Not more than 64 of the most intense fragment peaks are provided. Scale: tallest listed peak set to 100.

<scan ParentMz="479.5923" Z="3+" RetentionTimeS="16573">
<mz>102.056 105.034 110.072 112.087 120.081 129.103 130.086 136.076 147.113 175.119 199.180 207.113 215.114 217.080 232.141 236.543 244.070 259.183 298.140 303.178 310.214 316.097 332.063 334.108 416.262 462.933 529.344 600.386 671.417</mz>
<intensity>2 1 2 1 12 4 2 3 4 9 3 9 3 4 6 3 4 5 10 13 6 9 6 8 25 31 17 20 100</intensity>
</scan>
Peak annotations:
ion	m/z
y1 +R	175.119
y2 +G	232.141
y3 +A	303.178
y4 +L	416.262
y5 +L	529.344
y6 +A	600.386
y7 +A	671.417
y2-NH3	215.114
a2	207.113
internal EGM[Oxidation]-H2O	316.097
internal EGM[Oxidation]	334.108
imm E	102.056
imm R-NH3	112.087
imm F	120.081
Possible identities: {"SFEGM[Oxidation]VVAALLAGR": "very high, 99%"}
PTMs: oxidation on M5
Calculated mass: 1435.7493 Da
Matched intensity: 72%
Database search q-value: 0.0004
Protein: Trophoblast glycoprotein (TPBG, Q13641)
Residues: 194-207
Taxon: Homo sapiens

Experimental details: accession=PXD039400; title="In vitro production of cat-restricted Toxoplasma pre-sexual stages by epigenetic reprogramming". Species listed for the study: Homo sapiens and Toxoplasma gondii RH. Infected human fibroblasts were lysed in cell lysis buffer. Proteins were stacked on a NuPAGE gel and digested in-gel with trypsin. NanoLC-MS/MS used a 200 cm µPAC column, a 360-min gradient and a Q Exactive HF. Conditions of this sample: strain: RH AP2XII-1 mAID / AP2XI-2 mAID; material: infected human foreskin fibroblast cells; genotype: AP2XII-1 and AP2XI-2 conditional double knockdown (auxin-inducible degron); treatment: indole-3-acetic acid (AP2 depletion); time: 48 h; medium: DMEM with 10% fetal bovine serum. The proteins were cleaved with trypsin. Instrument | Q Exactive HF.